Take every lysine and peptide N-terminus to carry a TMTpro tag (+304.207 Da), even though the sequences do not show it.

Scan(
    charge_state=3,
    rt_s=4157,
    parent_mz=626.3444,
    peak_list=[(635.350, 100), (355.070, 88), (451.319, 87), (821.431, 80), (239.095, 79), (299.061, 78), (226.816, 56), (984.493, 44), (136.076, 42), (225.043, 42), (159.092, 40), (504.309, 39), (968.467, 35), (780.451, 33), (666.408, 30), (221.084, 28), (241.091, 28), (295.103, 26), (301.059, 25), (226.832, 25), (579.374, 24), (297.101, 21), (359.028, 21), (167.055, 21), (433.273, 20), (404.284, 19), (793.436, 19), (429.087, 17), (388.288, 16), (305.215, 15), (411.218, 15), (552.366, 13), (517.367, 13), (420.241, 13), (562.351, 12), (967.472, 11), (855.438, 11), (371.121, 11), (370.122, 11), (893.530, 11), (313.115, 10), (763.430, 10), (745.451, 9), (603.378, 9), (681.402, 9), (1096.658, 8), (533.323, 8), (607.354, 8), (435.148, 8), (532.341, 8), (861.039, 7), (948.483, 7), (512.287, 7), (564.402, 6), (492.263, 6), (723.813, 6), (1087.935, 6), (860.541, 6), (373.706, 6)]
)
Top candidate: QAMWYINSQK
P(correct): 99%
Not ruled out: none
PTMs: only the fixed ones; Elemental formula: C73[13C]14H135N17[15N]4O22S; Theoretical neutral mass: 1876.0162 Da; Mass error: -2.6 ppm; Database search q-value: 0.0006; Neutral mass: 1876.011 Da; Order not fixed by the main ion series: none
Identified fragments:
451.319 y1
579.374 y2
666.408 y3
780.451 y4
893.530 y5
433.273 b1
504.309 b2
635.350 b3
821.431 b4
984.493 b5
562.351 y2-NH3
763.430 y4-NH3
967.472 b5-NH3
607.354 a3
793.436 a4
136.076 Imm-Y
159.092 Imm-W
305.215 cleaved tag

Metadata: The enzyme used for digestion was trypsin. What were the spectra measured on? Orbitrap Fusion Lumos.